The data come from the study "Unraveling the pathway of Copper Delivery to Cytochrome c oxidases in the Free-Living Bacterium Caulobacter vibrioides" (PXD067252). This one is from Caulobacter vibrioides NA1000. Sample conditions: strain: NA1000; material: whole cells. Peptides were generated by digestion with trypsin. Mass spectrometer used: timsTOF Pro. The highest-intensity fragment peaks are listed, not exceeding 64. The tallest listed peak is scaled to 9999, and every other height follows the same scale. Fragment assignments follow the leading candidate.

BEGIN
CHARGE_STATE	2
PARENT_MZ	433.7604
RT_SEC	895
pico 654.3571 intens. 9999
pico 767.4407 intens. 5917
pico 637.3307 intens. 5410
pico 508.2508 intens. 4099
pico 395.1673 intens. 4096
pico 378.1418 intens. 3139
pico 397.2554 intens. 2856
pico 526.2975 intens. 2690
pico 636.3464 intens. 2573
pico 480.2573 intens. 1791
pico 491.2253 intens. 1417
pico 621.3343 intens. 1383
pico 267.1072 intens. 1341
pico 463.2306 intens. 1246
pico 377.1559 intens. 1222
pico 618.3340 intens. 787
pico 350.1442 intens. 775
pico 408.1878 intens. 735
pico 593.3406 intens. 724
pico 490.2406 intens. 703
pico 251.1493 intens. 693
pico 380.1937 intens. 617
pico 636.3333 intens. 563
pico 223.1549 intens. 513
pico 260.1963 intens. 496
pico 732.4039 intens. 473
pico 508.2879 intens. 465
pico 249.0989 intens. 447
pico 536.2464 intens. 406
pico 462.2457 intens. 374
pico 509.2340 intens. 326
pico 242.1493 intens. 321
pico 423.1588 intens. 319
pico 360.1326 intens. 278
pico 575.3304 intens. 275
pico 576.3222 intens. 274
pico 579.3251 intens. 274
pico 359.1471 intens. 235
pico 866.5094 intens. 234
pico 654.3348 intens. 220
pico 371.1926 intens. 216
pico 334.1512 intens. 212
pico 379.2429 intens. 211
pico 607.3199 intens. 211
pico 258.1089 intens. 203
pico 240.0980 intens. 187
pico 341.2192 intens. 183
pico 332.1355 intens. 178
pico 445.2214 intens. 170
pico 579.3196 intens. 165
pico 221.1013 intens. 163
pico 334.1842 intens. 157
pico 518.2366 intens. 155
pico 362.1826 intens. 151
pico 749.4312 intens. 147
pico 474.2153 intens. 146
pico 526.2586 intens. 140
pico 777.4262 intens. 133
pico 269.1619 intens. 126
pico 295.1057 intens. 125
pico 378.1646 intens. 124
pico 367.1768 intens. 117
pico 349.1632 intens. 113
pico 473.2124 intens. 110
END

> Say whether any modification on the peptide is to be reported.
No modification to report.

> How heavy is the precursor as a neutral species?
Take the m/z, subtract 1.00728, multiply what remains by 2, and you get 865.506 Da.

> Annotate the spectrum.
| m/z | ion |
|---|---|
| 223.1549 | internal-HI-CO |
| 240.0980 | internal-QE-H2O |
| 242.1493 | internal-IQ |
| 249.0989 | internal-EH-H2O |
| 251.1493 | internal-HI |
| 258.1089 | internal-QE |
| 260.1963 | y2 |
| 267.1072 | internal-EH |
| 341.2192 | b3 |
| 362.1826 | internal-EHI-H2O |
| 371.1926 | internal-IQE |
| 377.1559 | internal-QEH-H2O |
| 379.2429 | y3-H2O |
| 380.1937 | internal-EHI |
| 395.1673 | internal-QEH |
| 397.2554 | y3 |
| 508.2508 | internal-IQEH |
| 508.2879 | y4-H2O |
| 526.2975 | y4 |
| 579.3251 | a5 |
| 607.3199 | b5 |
| 636.3464 | y5-H2O |
| 637.3307 | y5-NH3 |
| 654.3571 | y5 |
| 749.4312 | y6-H2O |
| 767.4407 | y6 |
| 866.5094 | p |

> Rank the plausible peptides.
{"VIQEHIK": "99%"}